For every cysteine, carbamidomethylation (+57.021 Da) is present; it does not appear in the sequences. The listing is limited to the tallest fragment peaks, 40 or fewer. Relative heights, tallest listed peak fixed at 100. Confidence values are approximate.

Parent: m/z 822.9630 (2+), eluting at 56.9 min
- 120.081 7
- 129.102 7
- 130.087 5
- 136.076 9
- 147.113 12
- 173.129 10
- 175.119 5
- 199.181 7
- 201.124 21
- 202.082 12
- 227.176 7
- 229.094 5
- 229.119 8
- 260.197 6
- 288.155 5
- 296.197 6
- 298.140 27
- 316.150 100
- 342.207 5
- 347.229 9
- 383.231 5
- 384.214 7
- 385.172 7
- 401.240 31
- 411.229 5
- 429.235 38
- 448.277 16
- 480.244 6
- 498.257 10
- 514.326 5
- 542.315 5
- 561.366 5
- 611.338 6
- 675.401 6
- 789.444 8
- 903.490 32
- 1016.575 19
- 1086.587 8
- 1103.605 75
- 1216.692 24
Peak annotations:
129.102,y1-18
130.087,y1-17
147.113,y1
173.129,a2
199.181,internal LI-28
201.124,b2
227.176,internal LI
229.094,internal NN
229.119,internal DL
260.197,y2
288.155,a3
298.140,b3-18
316.150,b3
347.229,y3
401.240,a4
429.235,b4
448.277,y4
514.326,a5
542.315,b5
561.366,y5
611.338,b6-18
675.401,y6
789.444,y7
903.490,y8
1016.575,y9
1086.587,y10-17
1103.605,y10
1216.692,y11
ID: ISDLISINNNLTSIK 0.99
PTMs: none
Elemental formula: C71H125N19O25
Theoretical neutral mass: 1643.9094 Da
Bonds covered: 13 of 14
Order not shown by the fragments: I1-S2

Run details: Peptides were generated by digestion with trypsin. Ion dissociation was performed by HCD.